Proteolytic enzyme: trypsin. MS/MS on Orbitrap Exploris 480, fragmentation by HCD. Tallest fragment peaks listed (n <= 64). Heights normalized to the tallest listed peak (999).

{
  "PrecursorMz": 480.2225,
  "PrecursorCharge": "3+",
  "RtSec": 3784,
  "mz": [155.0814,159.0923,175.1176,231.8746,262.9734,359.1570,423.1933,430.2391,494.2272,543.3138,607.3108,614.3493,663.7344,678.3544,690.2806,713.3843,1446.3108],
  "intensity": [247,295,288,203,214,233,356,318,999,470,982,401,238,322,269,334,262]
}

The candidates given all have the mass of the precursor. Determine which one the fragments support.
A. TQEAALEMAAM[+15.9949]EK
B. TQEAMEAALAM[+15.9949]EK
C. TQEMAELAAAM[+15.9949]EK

B, i.e. TQEAMEAALAM[+15.9949]EK. The b and y ion matches total 3 for A, 6 for B and 4 for C.

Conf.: 99%
What each peak is:
  423.1933 y3
  494.2272 y4
  607.3108 y5
  678.3544 y6
  359.1570 b3
  690.2806 b6
  543.3138 y5-CH4SO
  614.3493 y6-CH4SO